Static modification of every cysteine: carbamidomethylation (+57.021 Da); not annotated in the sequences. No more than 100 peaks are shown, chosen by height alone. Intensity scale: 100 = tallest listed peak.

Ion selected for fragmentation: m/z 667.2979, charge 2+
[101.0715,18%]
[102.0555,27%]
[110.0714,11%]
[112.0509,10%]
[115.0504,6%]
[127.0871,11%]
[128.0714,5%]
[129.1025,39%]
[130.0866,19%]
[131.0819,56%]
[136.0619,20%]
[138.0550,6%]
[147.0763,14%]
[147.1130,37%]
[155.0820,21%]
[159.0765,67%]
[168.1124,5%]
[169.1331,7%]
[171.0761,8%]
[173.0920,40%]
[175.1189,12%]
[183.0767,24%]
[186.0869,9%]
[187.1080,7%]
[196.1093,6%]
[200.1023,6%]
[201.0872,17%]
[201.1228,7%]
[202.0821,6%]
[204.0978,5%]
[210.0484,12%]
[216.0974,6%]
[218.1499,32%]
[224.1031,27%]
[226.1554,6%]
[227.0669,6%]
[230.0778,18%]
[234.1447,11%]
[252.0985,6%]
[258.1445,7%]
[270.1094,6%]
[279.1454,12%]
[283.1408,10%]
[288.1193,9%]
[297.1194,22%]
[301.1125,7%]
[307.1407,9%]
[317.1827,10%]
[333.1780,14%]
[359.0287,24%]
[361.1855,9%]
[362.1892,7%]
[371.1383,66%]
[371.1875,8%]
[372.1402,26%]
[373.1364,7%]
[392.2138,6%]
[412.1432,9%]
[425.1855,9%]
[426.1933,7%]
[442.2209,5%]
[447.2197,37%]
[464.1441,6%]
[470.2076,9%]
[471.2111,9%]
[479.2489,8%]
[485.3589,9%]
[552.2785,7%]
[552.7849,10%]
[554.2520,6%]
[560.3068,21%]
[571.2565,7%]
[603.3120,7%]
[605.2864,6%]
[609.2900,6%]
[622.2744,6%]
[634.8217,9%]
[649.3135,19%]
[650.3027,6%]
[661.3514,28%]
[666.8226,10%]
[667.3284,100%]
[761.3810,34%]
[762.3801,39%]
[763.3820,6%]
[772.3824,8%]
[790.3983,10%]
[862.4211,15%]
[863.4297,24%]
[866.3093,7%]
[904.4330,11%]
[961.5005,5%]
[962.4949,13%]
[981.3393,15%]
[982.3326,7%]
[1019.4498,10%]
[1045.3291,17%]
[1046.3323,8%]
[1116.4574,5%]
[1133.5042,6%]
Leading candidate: EANDNETINDAK (99%)
Modifications: none
Chemical formula: C52H84N16O25
Monoisotopic mass: 1332.5794 Da
Precursor mass error: +1.4 ppm
Matched intensity: 29%
Bonds covered: 10 of 11
Protein: Uncharacterized protein (CELE_T07E3.2, Q22313)
Position in protein: 70-81
Order not shown by the fragments: E1-A2
Ions assigned:
a1 102.0555
y1-H2O 129.1025
y1-NH3 130.0866
y1 147.1130
a2 173.0920
b2-H2O 183.0767
b2 201.0872
y2-NH3 201.1228
y2 218.1499
b3-H2O 297.1194
AND internal 301.1125
y3 333.1780
b4-H2O 412.1432
y4 447.2197
y5 560.3068
y6 661.3514
y7-H2O 772.3824
y7 790.3983
y8 904.4330
y9 1019.4498
b10 1116.4574
y10 1133.5042

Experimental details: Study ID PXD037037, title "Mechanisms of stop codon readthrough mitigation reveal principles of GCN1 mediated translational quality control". Species listed for the study: Caenorhabditis elegans and Homo sapiens. Protease used: trypsin. Fragmentation was carried out by HCD, with Q Exactive HF as the instrument.